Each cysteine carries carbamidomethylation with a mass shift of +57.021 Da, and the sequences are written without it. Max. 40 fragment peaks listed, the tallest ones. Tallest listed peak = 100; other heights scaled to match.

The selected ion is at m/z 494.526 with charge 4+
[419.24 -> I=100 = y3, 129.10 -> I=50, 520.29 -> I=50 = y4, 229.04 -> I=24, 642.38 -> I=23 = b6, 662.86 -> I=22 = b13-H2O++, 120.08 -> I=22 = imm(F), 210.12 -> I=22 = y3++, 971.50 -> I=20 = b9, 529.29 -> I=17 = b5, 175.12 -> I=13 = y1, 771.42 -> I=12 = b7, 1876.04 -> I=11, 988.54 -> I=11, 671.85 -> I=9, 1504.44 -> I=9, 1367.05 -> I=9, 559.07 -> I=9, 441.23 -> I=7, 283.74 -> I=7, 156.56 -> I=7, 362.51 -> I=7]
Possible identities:
1. KTVAELEAEKAATITPFR	0.90
Molecular formula: C88H147N23O28
Intensity explained: 65%
Bonds covered: 7 of 17
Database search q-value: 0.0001
Protein match: NAD(P) transhydrogenase, mitochondrial (NNT, Q13423)
Location: 453-470
Precursor neutral mass: 1974.075 Da
Order taken from the database: K1-E5, A8-E9, K10-I14, P16-F17

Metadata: Sample species: Homo sapiens. Sample details: material: frontal cortex; clinical group: Alzheimer's disease. Enzyme used for proteolysis: Lys-N. Acquisition: HCD on Orbitrap Eclipse.